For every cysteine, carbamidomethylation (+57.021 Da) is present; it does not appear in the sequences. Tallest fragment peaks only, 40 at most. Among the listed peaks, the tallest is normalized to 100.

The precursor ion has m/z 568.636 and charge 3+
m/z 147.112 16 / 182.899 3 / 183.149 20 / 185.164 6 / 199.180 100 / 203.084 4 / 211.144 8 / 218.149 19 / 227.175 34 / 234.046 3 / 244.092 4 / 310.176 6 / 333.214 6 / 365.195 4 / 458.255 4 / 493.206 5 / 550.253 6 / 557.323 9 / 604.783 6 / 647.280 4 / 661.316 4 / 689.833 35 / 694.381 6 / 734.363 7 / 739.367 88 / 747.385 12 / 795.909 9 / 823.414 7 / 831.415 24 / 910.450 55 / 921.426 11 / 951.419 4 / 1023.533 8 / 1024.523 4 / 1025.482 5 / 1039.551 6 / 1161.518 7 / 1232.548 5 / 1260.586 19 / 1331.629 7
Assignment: LIVGLMRPPAYCDAK
Estimated confidence: high
Molecular formula: C76H126N20O20S2; Calculated monoisotopic mass: 1702.8899 Da; Share of listed intensity explained: 54%; Protein: Annexin A6 (ANXA6, P08133); Residues: 85-99; Species: Homo sapiens; Neutral mass: 1702.886 Da; Stretches of unproven order: M6-Y11, C12-D13
Peaks accounted for:
147.11: y1
199.18: a2
218.15: y2
227.18: b2
458.26: GLMR internal
493.21: y4
604.78: y10++
661.32: y11++
689.83: y12++
739.37: y13++
795.91: y14++
Probable co-eluting peptide: LLSEDFVSVK, 2+, precursor 568.81. Ions: y3 333.21, y7 823.41, y8 910.45, y9 1023.53

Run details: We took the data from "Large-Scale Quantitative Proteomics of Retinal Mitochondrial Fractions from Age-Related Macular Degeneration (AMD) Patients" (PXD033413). The sample comes from Homo sapiens. Conditions of this sample: material: retinal pigment epithelium, organelle-enriched fraction; clinical group: early AMD (Minnesota Grading System stage 2). The proteins underwent trypsin digestion. Instrument used: Orbitrap Fusion Lumos.